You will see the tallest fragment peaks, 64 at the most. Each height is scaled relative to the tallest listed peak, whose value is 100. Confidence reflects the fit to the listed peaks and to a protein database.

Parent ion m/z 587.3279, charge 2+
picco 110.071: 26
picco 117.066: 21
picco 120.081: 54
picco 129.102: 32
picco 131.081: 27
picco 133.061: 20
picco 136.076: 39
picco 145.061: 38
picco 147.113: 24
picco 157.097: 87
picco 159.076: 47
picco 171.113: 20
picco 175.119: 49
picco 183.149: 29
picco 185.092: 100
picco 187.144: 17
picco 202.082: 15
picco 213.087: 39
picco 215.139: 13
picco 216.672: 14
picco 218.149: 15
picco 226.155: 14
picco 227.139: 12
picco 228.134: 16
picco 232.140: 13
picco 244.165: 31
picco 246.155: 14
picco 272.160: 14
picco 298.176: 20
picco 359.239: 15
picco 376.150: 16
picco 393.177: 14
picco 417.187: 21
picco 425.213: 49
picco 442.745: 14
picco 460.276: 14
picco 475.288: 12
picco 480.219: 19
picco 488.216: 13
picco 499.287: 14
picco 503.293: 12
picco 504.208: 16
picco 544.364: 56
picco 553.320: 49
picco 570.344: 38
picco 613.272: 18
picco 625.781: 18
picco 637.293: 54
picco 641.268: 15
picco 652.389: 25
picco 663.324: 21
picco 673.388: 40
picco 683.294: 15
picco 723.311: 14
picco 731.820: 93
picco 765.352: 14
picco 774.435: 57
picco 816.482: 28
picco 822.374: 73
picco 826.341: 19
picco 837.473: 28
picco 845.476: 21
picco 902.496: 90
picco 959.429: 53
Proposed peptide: SALGATGGVEIAK
Estimated confidence: confident
Elemental formula: C50H88N14O18
Monoisotopic mass: 1172.6401 Da
Organism: Phaffia rhodozyma
Stretches of unproven order: S1-A2, G7-V9, E10-I11
Annotated peaks: 129.102: y1-H2O | 131.081: a2 | 147.113: y1 | 159.076: b2 | 218.149: y2 | 244.165: a3 | 272.160: b3 | 442.745: y10-H2O^2 | 460.276: y4 | 499.287: y11-H2O^2 | 673.388: y7 | 774.435: y8 | 845.476: y9 | 902.496: y10
Likely interfering peptide: SPLPDYQHGQPDSYR (3+), giving 175.119: y1 | 185.092: b2 | 298.176: b3 | 425.213: y3 | 637.293: y5 | 765.352: y6 | 822.374: y7 | 959.429: y8

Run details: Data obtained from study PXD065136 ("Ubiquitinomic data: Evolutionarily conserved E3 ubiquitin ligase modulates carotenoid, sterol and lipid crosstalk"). The sample was sourced from Phaffia rhodozyma. Sample conditions: strain: CBS 6938; genotype: wild type; material: cells; time: 12 h culture; extract: K-ε-GG ubiquitin remnant peptide enrichment. Digestion protease: trypsin. Acquired on Q Exactive HF-X with HCD.